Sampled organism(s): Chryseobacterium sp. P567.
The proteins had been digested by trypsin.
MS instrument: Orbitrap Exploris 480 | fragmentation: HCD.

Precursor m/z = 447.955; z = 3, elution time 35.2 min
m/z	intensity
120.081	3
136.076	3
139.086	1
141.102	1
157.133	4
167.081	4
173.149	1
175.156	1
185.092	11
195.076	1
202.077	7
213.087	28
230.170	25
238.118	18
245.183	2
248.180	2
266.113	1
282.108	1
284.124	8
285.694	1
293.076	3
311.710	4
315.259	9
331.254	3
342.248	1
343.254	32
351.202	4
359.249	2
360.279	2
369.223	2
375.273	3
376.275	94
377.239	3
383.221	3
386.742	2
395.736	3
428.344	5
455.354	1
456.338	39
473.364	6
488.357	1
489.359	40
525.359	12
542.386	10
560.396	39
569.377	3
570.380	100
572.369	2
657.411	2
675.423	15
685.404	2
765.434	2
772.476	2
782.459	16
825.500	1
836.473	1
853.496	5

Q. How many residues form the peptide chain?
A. 8 residues in total.

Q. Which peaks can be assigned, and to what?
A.
376.28: y1
489.36: y2
245.18: y2++
560.40: y3
675.42: y4
772.48: y5
386.74: y5++
343.25: b1
456.34: b2
570.38: b3
782.46: b5
853.50: b6
359.25: y1-NH3
657.41: y4-H2O
765.43: b5-NH3
836.47: b6-NH3
315.26: a1
428.34: a2
542.39: a3
825.50: a6
185.09: internal PD-CO
213.09: internal PD
284.12: internal PDA
230.17: tag ion

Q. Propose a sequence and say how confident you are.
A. [+229.1629]-LLNPDALK[+229.1629]
Estimated confidence: 99%

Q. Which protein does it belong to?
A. Dipeptidyl-peptidase (AOB46_08840, A0A0N0IWX9, Chryseobacterium indologenes), residues 496 to 503; number of other genes with the same peptide: 2.

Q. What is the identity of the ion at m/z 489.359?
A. The signal at m/z 489.359 is annotated y2: the last 2 residues (LK), charge 1+.

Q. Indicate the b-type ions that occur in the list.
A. b1, b2, b3, b5 and b6.